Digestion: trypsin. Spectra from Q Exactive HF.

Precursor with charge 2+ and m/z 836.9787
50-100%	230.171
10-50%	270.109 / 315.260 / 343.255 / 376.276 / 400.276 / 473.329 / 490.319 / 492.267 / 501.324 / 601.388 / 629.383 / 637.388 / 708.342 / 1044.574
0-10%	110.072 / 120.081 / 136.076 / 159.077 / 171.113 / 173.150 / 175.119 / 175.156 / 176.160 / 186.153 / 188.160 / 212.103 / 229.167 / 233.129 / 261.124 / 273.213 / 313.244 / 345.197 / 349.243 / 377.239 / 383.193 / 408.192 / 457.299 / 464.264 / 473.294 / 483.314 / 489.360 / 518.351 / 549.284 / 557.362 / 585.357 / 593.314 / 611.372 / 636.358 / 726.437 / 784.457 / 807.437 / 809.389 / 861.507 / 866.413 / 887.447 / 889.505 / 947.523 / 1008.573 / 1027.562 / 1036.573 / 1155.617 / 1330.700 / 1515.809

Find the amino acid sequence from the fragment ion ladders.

Precursor neutral mass is 1671.943 Da (m/z 836.9787, charge state 2+).

Starting from water plus a proton (19.018), the y series reads from the C-terminus:
y1 376.276: +357.258 = K(+229.16)
y2 490.319: +114.043 = N
y3 637.388: +147.069 = F
y4 784.457: +147.069 = F
y5 947.523: +163.066 = Y
y6 1044.574: +97.051 = P
y ion 1330.700: +286.126 = a gap, left open
Whole peptide (MH+) minus the last y ion: 342.25 = L/I with the terminal +229.16

b fragments, read from the N-terminus, starting with one proton (1.007):
b1 343.255: +342.248 = L/I with the terminal +229.16
b2 400.276: +57.021 = G
b3 501.324: +101.048 = T
b4 629.383: +128.059 = Q
b5 726.437: +97.054 = P
b6 889.505: +163.068 = Y
b7 1036.573: +147.068 = F
Mass difference, last b ion to MH+ minus H2O: 618.37 = a gap, left open

Answer: the peptide is (+229.16)-LGTQPYFFNK(+229.16), with calculated mass 1671.939 Da. These steps cannot tell L from I.

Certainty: secure
Fragment annotation: {"120.081": "imm F", "136.076": "imm Y", "230.171": "whole tag", "315.260": "a1", "343.255": "b1", "376.276": "y1", "400.276": "b2", "408.192": "internal-PYF", "473.294": "y2-17", "473.329": "a3", "483.314": "b3-18", "490.319": "y2", "501.324": "b3", "601.388": "a4", "611.372": "b4-18", "629.383": "b4", "637.388": "y3", "726.437": "b5", "784.457": "y4", "861.507": "a6", "889.505": "b6", "947.523": "y5", "1008.573": "a7", "1036.573": "b7", "1044.574": "y6", "1330.700": "y9"}